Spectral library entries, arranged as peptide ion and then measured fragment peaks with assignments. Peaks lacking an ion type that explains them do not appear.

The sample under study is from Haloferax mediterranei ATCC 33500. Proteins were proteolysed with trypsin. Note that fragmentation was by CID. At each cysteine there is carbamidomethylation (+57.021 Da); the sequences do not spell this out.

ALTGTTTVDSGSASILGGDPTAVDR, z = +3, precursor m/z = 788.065
{"mz": 60.044, "int": 5} (immonium S)
{"mz": 70.065, "int": 9} (immonium P)
{"mz": 86.096, "int": 100} (immonium L/I)
{"mz": 175.118, "int": 19} (y1)
{"mz": 185.127, "int": 18} (b2)
{"mz": 227.177, "int": 5} (IL internal)
{"mz": 228.132, "int": 8} (LGG internal)
{"mz": 273.117, "int": 6} (y2-NH3)
{"mz": 286.179, "int": 10} (b3)
{"mz": 290.151, "int": 9} (y2)
{"mz": 500.760, "int": 11} (y10++)
{"mz": 527.292, "int": 5} (b6-H2O)
{"mz": 658.350, "int": 16} (y6)
{"mz": 773.379, "int": 4} (y7)
{"mz": 830.392, "int": 14} (y8)
{"mz": 860.431, "int": 5} (b9)
{"mz": 887.422, "int": 39} (y9)
{"mz": 1000.502, "int": 20} (y10)
{"mz": 1004.492, "int": 7} (b11)
{"mz": 1162.550, "int": 4} (b13)
{"mz": 1231.576, "int": 13} (b14-H2O)
Reliability: 99%